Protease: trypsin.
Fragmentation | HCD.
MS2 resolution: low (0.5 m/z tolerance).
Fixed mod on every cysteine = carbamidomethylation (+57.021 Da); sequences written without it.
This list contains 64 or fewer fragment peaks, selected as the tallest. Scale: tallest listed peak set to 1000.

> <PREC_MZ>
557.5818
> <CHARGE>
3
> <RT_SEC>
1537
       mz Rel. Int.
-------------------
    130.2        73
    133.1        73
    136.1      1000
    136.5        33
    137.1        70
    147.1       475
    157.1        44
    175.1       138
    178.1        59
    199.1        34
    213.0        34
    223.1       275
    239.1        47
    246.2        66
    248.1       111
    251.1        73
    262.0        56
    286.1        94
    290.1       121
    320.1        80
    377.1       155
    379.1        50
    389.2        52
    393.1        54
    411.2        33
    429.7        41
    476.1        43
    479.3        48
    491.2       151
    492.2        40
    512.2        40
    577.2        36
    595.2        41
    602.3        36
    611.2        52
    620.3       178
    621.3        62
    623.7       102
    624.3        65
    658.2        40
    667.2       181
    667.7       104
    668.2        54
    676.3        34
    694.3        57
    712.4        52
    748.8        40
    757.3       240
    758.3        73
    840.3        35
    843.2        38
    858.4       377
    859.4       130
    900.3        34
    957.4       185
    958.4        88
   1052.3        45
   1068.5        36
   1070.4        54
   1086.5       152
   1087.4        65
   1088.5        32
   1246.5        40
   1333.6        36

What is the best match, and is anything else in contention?
SSYSCEVTHEGSTVK
Chance of being right: 99%

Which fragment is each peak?
147.1 → y1
246.2 → y2
491.2 → y5
620.3 → y6
757.3 → y7
379.1 → y7 2+
858.4 → y8
429.7 → y8 2+
957.4 → y9
479.3 → y9 2+
1086.5 → y10
1246.5 → y11
623.7 → y11 2+
1333.6 → y12
667.2 → y12 2+
748.8 → y13 2+
175.1 → b2
602.3 → y6-H2O
157.1 → b2-H2O
136.1 → imm Y
492.2 → y5 iso1
621.3 → y6 iso1
758.3 → y7 iso1
859.4 → y8 iso1
958.4 → y9 iso1
1087.4 → y10 iso1

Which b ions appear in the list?
b2.

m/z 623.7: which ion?
The peak at m/z 623.7 is y11 2+: the last 11 residues (CEVTHEGSTVK), charge 2+.

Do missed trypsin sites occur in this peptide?
No site was missed.

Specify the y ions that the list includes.
y1, y2, y5, y6, y7, y8, y9, y10, y11, y12 and y13.